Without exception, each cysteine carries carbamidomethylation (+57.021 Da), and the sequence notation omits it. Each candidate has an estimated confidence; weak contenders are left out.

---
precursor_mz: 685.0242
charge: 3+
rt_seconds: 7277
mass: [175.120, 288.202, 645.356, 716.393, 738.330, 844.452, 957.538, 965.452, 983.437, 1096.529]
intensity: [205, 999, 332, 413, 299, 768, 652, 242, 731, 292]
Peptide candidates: {"HSTTPDVTSGIIQAIEDLR": "fairly confident"}
Modified residues: none
Formula: C87H145N25O32
Calculated monoisotopic mass: 2052.0487 Da
Bond coverage: 8 of 18
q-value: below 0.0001
Observed mass: 2052.051 Da
Order taken from the database: H1-V7, T8-G10, I15-D17
Peak identities: y1+ = 175.12; y2+ = 288.20; y5+ = 645.36; y6+ = 716.39; b7+ = 738.33; y7+ = 844.45; y8+ = 957.54; b10+ = 983.44; b11+ = 1096.53

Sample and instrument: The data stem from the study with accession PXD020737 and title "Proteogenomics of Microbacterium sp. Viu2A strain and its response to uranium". In terms of species, the sample is from Microbacterium sp. Sample conditions: strain: Viu2A. Digestion: trypsin. Note that the instrument was Q Exactive HF.